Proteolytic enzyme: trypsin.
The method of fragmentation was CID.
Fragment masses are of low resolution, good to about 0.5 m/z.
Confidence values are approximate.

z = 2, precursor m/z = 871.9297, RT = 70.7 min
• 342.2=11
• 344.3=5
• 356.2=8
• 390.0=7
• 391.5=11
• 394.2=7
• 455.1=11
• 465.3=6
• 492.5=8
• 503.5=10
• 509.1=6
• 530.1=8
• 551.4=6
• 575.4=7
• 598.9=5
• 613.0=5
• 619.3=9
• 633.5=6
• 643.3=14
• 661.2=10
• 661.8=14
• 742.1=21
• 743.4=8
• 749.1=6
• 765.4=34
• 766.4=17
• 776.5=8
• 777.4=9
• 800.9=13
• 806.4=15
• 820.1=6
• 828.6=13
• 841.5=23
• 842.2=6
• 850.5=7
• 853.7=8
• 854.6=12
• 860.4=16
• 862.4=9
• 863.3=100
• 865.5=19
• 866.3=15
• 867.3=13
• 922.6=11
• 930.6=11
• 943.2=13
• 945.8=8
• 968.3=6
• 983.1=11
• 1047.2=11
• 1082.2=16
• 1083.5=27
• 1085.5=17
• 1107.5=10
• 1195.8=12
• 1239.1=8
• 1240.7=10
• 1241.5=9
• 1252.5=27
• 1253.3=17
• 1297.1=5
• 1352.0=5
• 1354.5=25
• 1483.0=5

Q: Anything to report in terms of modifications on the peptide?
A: The answer is no.

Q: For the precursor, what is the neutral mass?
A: It comes to 1741.845 Da, via (m/z − 1.00728) × 2.

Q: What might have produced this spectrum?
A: FLETGLDTTFDDIQK
Probability correct: 99%

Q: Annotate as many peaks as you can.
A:
  390.0 b3
  503.5 y4
  530.1 b5-H2O
  633.5 a6
  643.3 b6-H2O
  661.2 b6
  742.1 y13^2+
  765.4 y6
  766.4 y6 isotope
  776.5 b7
  863.3 prec-H2O^2+
  1107.5 b10-H2O
  1195.8 y10
  1240.7 b11
  1241.5 b11 isotope
  1252.5 y11